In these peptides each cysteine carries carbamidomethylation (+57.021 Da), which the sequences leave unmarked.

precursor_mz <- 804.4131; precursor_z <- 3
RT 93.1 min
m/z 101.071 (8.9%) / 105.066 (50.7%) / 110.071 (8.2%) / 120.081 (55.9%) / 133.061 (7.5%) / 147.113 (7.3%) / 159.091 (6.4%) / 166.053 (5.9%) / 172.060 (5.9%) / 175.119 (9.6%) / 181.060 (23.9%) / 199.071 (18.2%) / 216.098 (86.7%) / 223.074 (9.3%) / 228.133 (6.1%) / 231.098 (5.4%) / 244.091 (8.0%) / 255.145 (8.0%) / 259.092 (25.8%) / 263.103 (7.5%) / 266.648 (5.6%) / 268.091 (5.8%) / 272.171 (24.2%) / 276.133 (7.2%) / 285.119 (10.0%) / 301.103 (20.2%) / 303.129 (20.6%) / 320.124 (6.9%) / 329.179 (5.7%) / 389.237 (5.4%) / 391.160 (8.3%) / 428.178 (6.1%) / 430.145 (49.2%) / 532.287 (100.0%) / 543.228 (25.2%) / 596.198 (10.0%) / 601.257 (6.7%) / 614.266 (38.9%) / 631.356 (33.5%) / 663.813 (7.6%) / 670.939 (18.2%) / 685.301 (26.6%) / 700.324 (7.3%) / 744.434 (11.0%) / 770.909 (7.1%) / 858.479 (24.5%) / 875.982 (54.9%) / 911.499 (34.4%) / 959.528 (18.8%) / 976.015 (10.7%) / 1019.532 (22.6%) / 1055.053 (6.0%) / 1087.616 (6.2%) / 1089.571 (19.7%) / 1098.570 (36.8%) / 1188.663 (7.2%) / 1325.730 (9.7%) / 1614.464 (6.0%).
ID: SQSASEAPLSQHTLETLLEEIK
Estimated confidence: secure
Explained intensity: 38%; Cleavages seen: 13 of 21; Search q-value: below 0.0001; Source protein: Coronin-6 (Coro6, Q920M5); Protein's organism: Mus musculus; Residues the ladder does not order: S1-Q2, P8-L9, S10-Q11, L14-L17, L18-E19, E20-I21
Fragment annotation:
216.098,b2
875.982,y15^2+
1098.570,y20^2+
911.499,y16^2+
631.356,y5
1019.532,y18^2+
303.129,b3
1089.571,y20-18^2+
199.071,b2-17
976.015,y17^2+
285.119,b3-18
1325.730,y11
101.071,imm Q
110.071,imm H
147.113,y1
1188.663,y10
770.909,y13^2+
1087.616,y9
1055.053,y19^2+
329.179,int LSQ
389.237,y3

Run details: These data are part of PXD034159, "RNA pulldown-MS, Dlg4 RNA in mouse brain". Biological source: Mus musculus. The sample was digested using trypsin. The instrument in this experiment was Q Exactive HF.